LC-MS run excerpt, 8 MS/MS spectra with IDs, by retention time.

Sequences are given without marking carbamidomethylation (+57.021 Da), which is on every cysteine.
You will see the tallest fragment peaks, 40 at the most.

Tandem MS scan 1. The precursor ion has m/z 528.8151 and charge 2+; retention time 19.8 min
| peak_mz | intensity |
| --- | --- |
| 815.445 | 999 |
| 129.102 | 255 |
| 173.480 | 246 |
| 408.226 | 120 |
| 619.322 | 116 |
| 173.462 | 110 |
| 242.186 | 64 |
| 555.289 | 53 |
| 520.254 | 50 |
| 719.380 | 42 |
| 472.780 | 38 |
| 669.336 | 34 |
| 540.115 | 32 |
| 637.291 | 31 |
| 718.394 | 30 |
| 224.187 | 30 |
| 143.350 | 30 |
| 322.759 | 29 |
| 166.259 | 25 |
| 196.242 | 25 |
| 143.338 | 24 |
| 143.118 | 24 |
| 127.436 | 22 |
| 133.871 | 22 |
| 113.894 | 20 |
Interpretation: IKPVVCVNK [very high, 99%]
Intensity explained: 68%
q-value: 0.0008
Fragment matches: 129.102 y1-H2O, 242.186 b2, 408.226 y7++, 520.254 y4, 619.322 y5, 669.336 int. PVVCVN, 718.394 y6, 815.445 y7

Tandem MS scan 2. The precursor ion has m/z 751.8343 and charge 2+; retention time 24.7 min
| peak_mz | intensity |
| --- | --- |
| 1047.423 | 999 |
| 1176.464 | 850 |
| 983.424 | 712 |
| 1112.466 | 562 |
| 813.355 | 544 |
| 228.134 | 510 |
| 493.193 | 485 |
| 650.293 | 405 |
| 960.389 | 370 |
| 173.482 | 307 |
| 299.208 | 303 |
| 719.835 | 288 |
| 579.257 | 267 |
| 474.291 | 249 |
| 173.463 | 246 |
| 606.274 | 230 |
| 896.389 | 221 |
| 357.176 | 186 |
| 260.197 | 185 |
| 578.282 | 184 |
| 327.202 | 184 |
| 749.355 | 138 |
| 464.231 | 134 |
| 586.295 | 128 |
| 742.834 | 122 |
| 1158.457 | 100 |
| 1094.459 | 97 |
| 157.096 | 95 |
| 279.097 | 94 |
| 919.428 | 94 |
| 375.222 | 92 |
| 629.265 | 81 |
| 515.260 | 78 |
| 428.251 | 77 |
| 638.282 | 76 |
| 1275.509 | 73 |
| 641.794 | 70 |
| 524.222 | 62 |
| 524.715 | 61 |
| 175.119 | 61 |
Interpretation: VGAVESM[+15.9949]YADM[+15.9949]AAR [very high, 99%]
Intensity explained: 73%
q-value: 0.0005
Fragment matches: 157.096 b2, 175.119 y1, 228.134 b3, 299.208 a4, 327.202 b4, 357.176 int. GAVE, 464.231 y4, 515.260 y5-CH4SO, 579.257 y5, 586.295 y6-CH4SO, 629.265 y11-H2O++, 650.293 y6, 719.835 precursor-CH4SO++, 742.834 precursor-H2O++, 749.355 y7-CH4SO, 813.355 y7, 896.389 y8-CH4SO, 960.389 y8, 983.424 y9-CH4SO, 1047.423 y9, 1112.466 y10-CH4SO, 1158.457 y10-H2O, 1176.464 y10

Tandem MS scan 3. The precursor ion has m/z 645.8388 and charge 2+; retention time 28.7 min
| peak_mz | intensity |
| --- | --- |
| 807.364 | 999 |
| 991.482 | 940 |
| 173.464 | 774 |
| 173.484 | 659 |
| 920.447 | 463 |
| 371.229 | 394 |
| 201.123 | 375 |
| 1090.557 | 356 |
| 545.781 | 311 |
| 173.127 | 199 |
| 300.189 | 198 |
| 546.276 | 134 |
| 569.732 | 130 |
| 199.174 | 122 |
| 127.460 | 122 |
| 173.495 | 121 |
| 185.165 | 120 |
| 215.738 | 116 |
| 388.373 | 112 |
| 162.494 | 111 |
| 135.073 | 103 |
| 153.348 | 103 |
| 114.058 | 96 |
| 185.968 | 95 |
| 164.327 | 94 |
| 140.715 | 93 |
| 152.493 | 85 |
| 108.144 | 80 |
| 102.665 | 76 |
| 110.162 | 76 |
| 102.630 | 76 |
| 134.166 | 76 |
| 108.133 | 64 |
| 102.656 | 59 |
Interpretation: SLVAIGTHDYSK [high, 90%]
Intensity explained: 53%
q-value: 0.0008
Fragment matches: 173.127 a2, 201.123 b2, 300.189 b3, 371.229 b4, 545.781 y10++, 807.364 y7, 920.447 y8, 991.482 y9, 1090.557 y10

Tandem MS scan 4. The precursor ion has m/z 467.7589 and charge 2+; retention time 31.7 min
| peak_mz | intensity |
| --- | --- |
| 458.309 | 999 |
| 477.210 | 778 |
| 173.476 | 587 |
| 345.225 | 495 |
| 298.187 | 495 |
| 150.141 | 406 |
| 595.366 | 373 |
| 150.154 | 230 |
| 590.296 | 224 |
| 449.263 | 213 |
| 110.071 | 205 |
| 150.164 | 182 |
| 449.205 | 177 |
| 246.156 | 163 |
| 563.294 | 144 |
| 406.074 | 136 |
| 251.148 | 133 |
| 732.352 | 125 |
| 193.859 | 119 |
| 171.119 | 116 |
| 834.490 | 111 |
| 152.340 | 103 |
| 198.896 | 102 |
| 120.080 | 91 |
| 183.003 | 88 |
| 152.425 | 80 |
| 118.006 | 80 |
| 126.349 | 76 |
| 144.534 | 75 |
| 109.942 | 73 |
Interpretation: [-17.0265]-QDIHLVAR [very high, 99%]
Intensity explained: 54%
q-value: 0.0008
Fragment matches: 110.071 imm H, 246.156 y2, 251.148 int. IH, 298.187 y5++, 345.225 y3, 458.309 y4, 477.210 b4, 590.296 b5, 595.366 y5

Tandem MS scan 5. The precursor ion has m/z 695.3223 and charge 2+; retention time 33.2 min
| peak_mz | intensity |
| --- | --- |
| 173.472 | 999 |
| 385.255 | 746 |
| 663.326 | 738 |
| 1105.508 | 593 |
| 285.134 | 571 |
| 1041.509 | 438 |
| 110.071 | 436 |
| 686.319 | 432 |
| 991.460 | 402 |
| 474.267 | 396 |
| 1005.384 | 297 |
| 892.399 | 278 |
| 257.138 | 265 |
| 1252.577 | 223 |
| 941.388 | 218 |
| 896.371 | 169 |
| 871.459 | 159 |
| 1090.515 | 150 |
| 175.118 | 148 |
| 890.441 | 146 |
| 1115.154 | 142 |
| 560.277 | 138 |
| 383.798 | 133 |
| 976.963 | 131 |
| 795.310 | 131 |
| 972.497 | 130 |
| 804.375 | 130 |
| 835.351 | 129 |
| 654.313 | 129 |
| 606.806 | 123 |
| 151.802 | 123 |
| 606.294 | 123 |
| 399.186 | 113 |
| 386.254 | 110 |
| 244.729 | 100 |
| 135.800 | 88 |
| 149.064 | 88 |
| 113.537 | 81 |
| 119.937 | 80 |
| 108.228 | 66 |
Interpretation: HFNTWM[+15.9949]GDPIR [very high, 99%]
Intensity explained: 55%
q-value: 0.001
Fragment matches: 110.071 imm H, 175.118 y1, 257.138 a2, 285.134 b2, 385.255 y3, 663.326 precursor-CH4SO++, 686.319 precursor-H2O++, 941.388 b8-CH4SO, 991.460 y8, 1005.384 b8, 1041.509 y9-CH4SO, 1105.508 y9, 1252.577 y10

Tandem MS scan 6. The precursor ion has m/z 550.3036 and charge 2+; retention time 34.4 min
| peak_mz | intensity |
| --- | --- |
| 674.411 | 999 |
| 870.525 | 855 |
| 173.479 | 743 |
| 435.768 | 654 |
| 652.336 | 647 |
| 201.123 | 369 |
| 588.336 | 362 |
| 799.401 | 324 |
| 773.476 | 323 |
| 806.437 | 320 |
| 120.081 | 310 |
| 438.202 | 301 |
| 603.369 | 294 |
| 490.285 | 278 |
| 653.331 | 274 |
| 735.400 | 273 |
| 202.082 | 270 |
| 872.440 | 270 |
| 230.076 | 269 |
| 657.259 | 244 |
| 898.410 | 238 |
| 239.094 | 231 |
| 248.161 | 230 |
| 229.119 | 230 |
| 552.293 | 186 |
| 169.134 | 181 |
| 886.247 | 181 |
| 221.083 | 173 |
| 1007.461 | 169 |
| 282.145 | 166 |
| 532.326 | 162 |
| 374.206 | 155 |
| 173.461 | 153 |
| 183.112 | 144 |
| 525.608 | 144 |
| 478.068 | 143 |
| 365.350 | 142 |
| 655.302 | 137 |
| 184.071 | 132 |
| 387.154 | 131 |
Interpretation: NDPVAIIETK [very high, 99%]
Intensity explained: 35%
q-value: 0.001
Fragment matches: 202.082 a2, 230.076 b2, 248.161 y2, 435.768 y8++, 490.285 y4, 603.369 y5, 674.411 y6, 773.476 y7, 870.525 y8

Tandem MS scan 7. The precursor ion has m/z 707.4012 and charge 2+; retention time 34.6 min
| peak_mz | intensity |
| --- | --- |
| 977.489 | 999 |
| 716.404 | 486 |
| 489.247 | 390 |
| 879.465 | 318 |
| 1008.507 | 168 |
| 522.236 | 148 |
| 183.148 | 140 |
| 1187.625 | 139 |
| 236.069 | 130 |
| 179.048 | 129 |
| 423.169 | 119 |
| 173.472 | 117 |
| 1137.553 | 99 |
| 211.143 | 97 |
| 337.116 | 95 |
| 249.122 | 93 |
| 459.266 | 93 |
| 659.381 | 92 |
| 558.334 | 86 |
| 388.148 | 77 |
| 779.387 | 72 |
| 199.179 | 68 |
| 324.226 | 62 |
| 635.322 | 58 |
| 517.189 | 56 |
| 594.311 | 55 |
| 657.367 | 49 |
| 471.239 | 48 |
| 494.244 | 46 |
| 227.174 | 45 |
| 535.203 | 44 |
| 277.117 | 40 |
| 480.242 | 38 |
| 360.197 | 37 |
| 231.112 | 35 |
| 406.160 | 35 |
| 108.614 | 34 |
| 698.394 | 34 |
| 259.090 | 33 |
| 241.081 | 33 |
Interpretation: LLPIPTTSTQQSK [high, 90%]
Intensity explained: 39%
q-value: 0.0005
Fragment matches: 199.179 a2, 227.174 b2, 324.226 b3, 480.242 y9-H2O++, 489.247 y9++, 594.311 y11++, 698.394 precursor-H2O++, 779.387 y7, 977.489 y9, 1187.625 y11
Probable second peptide in the scan: EFEEYGTVVNAR, charge 2, m/z 707.34; its peaks: 277.117 b2, 360.197 y3, 406.160 b3, 459.266 y4, 535.203 b4, 558.334 y5, 659.381 y6, 716.404 y7, 879.465 y8, 1008.507 y9, 1137.553 y10

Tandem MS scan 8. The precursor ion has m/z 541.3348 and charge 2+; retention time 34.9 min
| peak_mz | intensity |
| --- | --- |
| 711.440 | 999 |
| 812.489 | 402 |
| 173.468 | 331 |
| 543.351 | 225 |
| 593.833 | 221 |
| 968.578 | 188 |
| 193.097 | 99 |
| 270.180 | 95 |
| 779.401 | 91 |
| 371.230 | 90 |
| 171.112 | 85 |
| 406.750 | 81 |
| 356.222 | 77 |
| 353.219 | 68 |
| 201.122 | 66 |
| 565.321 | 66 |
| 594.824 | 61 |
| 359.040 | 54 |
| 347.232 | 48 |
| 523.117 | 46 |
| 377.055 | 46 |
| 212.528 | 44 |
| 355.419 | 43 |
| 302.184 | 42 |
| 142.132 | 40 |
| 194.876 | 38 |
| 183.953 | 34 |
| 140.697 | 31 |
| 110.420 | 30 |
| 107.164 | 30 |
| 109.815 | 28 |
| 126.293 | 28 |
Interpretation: LGVTPAPVSLK [very high, 99%]
Intensity explained: 63%
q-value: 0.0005
Fragment matches: 171.112 b2, 201.122 int. VT, 270.180 b3, 347.232 y3, 353.219 b4-H2O, 356.222 y7++, 371.230 b4, 406.750 y8++, 543.351 y5, 711.440 y7, 812.489 y8, 968.578 y10

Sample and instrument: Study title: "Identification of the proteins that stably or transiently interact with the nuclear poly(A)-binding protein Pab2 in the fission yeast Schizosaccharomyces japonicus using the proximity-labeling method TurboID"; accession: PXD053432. The sample comes from Schizosaccharomyces japonicus. Conditions of this sample: material: vegetative cells; genotype: parental strain (untagged); treatment: no bait (parental control); extract: streptavidin enrichment of biotinylated proteins. Digestion was done with trypsin. The instrument in this experiment was Orbitrap Fusion; ions were fragmented by HCD.